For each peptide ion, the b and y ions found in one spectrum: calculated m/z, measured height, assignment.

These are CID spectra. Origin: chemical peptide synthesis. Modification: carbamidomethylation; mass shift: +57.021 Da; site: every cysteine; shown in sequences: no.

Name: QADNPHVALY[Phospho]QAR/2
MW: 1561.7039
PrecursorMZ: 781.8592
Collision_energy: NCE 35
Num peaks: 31
246.156 80 y2
315.130 100 b3
332.146 40 b6++
374.215 130 y3
381.680 30 b7++
417.199 40 b8++
429.173 90 b4
450.721 70 y7++
519.250 210 y8++
526.226 60 b5
567.776 709 y9++
595.255 130 b10++
617.244 400 y4
624.798 959 y10++
659.285 170 b11++
663.284 130 b6
682.311 440 y11++
717.830 999 y12++
730.328 350 y5
762.353 529 b7
801.365 899 y6
833.390 100 b8
900.434 240 y7
946.474 100 b9
1037.493 90 y8
1134.546 310 y9
1248.589 100 y10
1317.562 100 b11
1363.615 30 y11
1388.599 120 b12
1434.653 30 y12

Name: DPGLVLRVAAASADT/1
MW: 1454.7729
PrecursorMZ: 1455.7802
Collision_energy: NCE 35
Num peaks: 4
1221.695 150 b13
1243.700 110 y13
1336.722 80 b14
1340.753 999 y14

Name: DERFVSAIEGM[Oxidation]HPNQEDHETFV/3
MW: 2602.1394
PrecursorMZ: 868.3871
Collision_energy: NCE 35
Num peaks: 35
401.178 16 b3
459.738 33 b8++
608.267 49 y10++
632.304 98 y5
647.315 49 b5
676.797 49 y11++
694.817 295 b12++
734.347 33 b6
743.343 82 b13++
747.331 999 y6
750.315 49 y12++
778.825 131 y13++
800.365 115 b14++
805.384 98 b7
843.347 33 y14++
918.468 82 b8
928.915 262 b16++
935.407 33 y16++
978.923 49 y17++
986.429 442 b17++
1004.432 33 y8
1028.458 33 y18++
1047.510 262 b9
1054.958 246 b18++
1101.992 33 y19++
1104.532 49 b10
1118.475 33 y9
1119.479 180 b19++
1170.003 49 b20++
1180.042 33 y20++
1215.528 197 y10
1243.537 33 b21++
1251.567 98 b11
1352.587 16 y11
1388.626 66 b12